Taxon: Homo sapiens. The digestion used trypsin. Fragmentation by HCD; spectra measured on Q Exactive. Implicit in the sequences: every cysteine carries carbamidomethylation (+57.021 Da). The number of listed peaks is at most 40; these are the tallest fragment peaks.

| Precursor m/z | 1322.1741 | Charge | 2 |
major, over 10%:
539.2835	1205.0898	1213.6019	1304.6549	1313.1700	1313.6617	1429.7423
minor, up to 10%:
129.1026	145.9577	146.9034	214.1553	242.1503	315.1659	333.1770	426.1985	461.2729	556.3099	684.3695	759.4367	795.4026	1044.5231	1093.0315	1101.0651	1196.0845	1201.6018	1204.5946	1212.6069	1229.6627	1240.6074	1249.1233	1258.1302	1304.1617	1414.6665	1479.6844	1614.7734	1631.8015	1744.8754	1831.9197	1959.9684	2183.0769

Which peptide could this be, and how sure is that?
QISNLQQSISDAEQRGENALKDAK, probability 99%

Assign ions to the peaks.
129.1026	y1-H2O
214.1553	a2
242.1503	b2
315.1659	y3-H2O
333.1770	y3
426.1985	b4-NH3
461.2729	y4
539.2835	b5-NH3
556.3099	b5
684.3695	b6
759.4367	y7
795.4026	b7-NH3
1044.5231	y19^2
1101.0651	y20^2
1201.6018	y22^2
1204.5946	b22-H2O^2
1205.0898	b22-NH3^2
1213.6019	b22^2
1229.6627	y11
1240.6074	b23-NH3^2
1249.1233	b23^2
1313.1700	precursor-H2O^2
1313.6617	precursor-NH3^2
1429.7423	y13
1614.7734	y15-NH3
1631.8015	y15
1744.8754	y16
1831.9197	y17
1959.9684	y18
2183.0769	b20

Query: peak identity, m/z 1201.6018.
Ion y22^2 is the peak at m/z 1201.6018: the last 22 residues (SNLQQSISDAEQRGENALKDAK), charge 2+.